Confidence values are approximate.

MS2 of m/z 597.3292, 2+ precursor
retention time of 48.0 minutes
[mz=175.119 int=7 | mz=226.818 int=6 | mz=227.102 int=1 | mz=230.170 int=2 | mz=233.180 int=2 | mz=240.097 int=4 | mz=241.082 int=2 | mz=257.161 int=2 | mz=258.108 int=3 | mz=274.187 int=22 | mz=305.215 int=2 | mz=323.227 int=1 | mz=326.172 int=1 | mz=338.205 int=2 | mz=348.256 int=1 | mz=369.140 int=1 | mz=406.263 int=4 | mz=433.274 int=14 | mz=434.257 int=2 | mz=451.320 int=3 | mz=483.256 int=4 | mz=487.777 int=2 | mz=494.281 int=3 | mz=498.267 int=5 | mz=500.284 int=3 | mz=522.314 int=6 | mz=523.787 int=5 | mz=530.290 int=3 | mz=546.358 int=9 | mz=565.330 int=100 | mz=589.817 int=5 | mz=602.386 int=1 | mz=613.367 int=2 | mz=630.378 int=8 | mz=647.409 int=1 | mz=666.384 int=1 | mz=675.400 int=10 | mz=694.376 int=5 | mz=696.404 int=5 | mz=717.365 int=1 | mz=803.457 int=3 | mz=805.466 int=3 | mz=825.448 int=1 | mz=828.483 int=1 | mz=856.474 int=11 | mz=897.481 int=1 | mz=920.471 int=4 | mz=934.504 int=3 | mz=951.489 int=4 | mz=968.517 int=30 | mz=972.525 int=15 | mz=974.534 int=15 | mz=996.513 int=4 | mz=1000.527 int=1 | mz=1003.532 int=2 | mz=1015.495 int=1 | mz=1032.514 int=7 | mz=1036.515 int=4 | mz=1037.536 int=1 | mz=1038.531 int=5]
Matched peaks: 175.119 = y1 +R, 274.187 = y2 +V, 500.284 = y4 +PE, 613.367 = y5 +L, 434.257 = b1 +[TMTpro]-E, 694.376 = b3 +M[Oxidation]L, 920.471 = b5 +PE, 257.161 = y2-NH3, 483.256 = y4-NH3, 696.404 = y6-CH4SO, 630.378 = b3-CH4SO, 856.474 = b5-CH4SO, 406.263 = a1, 666.384 = a3, 565.330 = prec-CH4SO++, 305.215 = intact tag
Ranking:
- [TMTpro]-EM[Oxidation]LPEVR - 90%
Theoretical neutral mass: 1192.6446 Da | Cleavages seen: 5 of 6 | Stretches of unproven order: P4-E5

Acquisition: Cleavage enzyme: trypsin. MS instrument: Orbitrap Fusion Lumos.